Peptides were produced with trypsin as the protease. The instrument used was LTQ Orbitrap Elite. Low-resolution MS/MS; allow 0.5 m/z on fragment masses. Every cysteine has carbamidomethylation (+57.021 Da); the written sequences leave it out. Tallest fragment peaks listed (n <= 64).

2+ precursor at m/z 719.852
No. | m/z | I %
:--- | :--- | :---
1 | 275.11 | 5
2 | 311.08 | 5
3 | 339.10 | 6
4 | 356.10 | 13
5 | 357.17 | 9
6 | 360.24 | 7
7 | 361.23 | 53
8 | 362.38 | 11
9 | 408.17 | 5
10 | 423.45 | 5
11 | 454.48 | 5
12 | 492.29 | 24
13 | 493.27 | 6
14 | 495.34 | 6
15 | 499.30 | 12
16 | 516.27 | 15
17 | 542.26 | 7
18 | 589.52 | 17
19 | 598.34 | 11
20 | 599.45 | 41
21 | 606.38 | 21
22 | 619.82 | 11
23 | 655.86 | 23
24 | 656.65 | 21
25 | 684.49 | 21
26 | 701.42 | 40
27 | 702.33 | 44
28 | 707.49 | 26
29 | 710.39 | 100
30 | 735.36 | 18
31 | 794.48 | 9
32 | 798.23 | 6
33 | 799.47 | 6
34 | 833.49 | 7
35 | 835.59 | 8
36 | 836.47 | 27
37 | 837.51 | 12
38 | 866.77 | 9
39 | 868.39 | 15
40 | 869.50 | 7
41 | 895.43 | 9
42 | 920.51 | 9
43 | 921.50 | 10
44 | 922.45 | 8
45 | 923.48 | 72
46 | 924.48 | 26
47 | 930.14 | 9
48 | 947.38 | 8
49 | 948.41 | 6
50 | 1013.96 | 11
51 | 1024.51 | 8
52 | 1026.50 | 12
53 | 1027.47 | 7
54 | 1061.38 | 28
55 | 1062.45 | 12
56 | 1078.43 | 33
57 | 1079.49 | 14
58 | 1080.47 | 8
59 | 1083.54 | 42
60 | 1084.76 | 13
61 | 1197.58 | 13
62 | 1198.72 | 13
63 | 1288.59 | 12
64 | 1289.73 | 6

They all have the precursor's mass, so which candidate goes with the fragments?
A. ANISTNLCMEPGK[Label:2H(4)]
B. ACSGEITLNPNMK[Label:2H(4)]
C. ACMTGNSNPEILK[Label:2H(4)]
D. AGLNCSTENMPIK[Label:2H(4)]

It's D: AGLNCSTENMPIK[Label:2H(4)]. Ion matches (b and y): 2 for A, 4 for B, 4 for C and 18 for D.

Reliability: high, 99%
Peak identities: {"710.39": "p-18^2+", "923.48": "y8", "361.23": "y3", "1083.54": "y9", "599.45": "y10^2+", "1078.43": "b10", "1061.38": "b10-17", "836.47": "y7", "924.48": "y8 iso1", "492.29": "y4", "655.86": "y11^2+", "606.38": "y5", "684.49": "y12^2+", "735.36": "y6", "516.27": "b5", "1079.49": "b10 iso1", "1197.58": "y10", "356.10": "b4", "837.51": "y7 iso1", "499.30": "b5-17", "1288.59": "b12", "1062.45": "b10-17 iso1", "362.38": "y3 iso1", "947.38": "b9", "833.49": "b8", "542.26": "y9^2+", "1289.73": "b12 iso1", "339.10": "b4-17", "948.41": "b9 iso1", "493.27": "y4 iso1"}